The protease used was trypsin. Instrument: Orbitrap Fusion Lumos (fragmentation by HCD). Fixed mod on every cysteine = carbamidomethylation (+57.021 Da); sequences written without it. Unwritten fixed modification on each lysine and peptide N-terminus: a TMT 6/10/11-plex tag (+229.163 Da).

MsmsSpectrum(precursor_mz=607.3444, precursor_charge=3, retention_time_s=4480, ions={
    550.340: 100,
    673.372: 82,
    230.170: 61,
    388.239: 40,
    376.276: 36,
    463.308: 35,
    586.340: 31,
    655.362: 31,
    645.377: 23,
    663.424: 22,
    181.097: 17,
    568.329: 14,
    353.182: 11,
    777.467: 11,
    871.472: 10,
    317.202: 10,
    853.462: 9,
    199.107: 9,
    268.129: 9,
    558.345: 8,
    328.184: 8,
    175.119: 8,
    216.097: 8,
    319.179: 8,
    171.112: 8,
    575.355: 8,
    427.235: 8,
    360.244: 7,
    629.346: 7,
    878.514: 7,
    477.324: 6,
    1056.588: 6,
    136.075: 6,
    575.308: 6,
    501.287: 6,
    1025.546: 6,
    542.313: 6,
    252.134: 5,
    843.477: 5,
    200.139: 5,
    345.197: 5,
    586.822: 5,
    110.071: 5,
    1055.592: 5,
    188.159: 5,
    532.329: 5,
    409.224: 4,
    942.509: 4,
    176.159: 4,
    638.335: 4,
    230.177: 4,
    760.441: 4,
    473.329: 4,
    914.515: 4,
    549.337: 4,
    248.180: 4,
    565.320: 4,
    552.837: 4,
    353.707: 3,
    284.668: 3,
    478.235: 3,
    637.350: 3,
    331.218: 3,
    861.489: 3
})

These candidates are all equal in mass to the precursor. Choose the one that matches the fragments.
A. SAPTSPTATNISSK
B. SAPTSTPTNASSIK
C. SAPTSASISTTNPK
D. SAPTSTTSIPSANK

A, namely SAPTSPTATNISSK. b and y ion matches: 12 for A, 7 for B, 6 for C and 5 for D.

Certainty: near certain, 99%
Peak identities:
550.340 → y3
673.372 → b5
230.170 → cleaved tag
388.239 → b2
376.276 → y1
463.308 → y2
586.340 → b4
655.362 → b5-H2O
645.377 → a5
663.424 → y4
181.097 → int(PT-H2O)
568.329 → b4-H2O
777.467 → y5
871.472 → b7
317.202 → b1
853.462 → b7-H2O
199.107 → int(PT)
558.345 → a4
216.097 → int(TN)
171.112 → int(PT-CO)
360.244 → a2
878.514 → y6
1025.546 → b9-H2O
843.477 → a7
532.329 → y3-H2O
942.509 → b8
760.441 → y5-NH3
914.515 → a8
565.320 → y9-H2O++
861.489 → y6-NH3